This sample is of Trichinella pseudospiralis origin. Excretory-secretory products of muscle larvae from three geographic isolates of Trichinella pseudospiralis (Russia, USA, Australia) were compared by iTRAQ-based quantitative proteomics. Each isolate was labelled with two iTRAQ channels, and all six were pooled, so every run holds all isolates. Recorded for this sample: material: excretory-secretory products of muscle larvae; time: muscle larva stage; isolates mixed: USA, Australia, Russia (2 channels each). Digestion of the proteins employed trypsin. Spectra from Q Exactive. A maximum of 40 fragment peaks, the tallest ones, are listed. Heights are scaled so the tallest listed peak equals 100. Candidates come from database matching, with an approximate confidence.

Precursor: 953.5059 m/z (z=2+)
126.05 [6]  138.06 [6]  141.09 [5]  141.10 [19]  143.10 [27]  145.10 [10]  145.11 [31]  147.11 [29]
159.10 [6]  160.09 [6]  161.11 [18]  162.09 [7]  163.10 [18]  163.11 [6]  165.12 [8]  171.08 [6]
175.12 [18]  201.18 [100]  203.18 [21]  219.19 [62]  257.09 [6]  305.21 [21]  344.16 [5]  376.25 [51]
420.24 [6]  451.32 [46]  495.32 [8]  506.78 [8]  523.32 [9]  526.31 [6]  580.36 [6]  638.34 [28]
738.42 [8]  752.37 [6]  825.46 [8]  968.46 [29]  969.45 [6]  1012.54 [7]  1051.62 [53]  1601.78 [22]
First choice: [+304.2054]-AFDNTDLSSAEK[+304.2054]
Conf.: 99%
Other possibilities: none
Modified residues: an iTRAQ 8-plex tag on the N-terminus and an iTRAQ 8-plex tag on K12; Formula: C68[13C]14H132N20[15N]2O29; Intensity explained: 29%; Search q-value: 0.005; From protein: RWD domain-containing protein 2B (Rwdd2b, A0A0V1G5Q5); Position in protein: 308-319; Neutral mass: 1904.997 Da; Residues whose order the peaks leave open: N4-D6, S9-A10
Fragment matches:
m/z 305.21: intact tag
m/z 376.25: b1
m/z 451.32: y1
m/z 495.32: a2
m/z 523.32: b2
m/z 580.36: y2
m/z 638.34: b3
m/z 738.42: y4
m/z 825.46: y5
m/z 968.46: b6